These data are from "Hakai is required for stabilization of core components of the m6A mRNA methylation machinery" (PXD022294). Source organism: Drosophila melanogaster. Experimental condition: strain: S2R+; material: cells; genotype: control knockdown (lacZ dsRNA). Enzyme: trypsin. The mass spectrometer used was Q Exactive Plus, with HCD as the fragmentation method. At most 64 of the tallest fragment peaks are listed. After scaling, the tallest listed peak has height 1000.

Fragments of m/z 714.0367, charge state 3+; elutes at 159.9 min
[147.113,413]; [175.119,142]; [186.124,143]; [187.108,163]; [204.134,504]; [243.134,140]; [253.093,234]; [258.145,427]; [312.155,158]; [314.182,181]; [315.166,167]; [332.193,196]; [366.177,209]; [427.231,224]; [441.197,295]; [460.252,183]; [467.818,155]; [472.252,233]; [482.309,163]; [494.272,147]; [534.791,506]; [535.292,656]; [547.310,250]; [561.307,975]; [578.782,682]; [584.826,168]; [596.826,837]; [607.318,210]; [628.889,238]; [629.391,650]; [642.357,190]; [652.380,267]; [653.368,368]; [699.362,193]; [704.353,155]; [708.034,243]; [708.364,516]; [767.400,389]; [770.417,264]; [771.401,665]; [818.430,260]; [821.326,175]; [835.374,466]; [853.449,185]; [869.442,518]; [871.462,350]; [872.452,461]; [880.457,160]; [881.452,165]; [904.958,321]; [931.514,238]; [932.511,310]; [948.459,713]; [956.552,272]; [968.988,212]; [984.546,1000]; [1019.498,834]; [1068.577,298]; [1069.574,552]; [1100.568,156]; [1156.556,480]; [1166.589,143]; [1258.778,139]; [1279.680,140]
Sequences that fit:
* TRVDGLQTLHAIC(+125.05)FGAQGK (99%)
Chemical formula: C93H150N28O28S | Intensity explained: 58% | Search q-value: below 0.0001 | Organism: Drosophila melanogaster | Observed mass: 2139.088 Da | Order not fixed by the main ion series: T1-D4, G5-L6
Peak identities: 147.113 = y1, 186.124 = y2-H2O, 187.108 = y2-NH3, 204.134 = y2, 314.182 = y3-H2O, 315.166 = y3-NH3, 332.193 = y3, 427.231 = b8-H2O^2, 460.252 = y5, 472.252 = b4, 561.307 = b10^2, 578.782 = y10^2, 596.826 = b11^2, 607.318 = y6, 642.357 = b6, 653.368 = b12^2, 708.034 = precursor-H2O^3, 708.364 = precursor-NH3^3, 767.400 = b13^2, 770.417 = b7, 835.374 = y7, 853.449 = b8-H2O, 869.442 = b15^2, 871.462 = b8, 904.958 = b16^2, 948.459 = y8, 956.552 = a9, 968.988 = b17^2, 984.546 = b9, 1019.498 = y9, 1156.556 = y10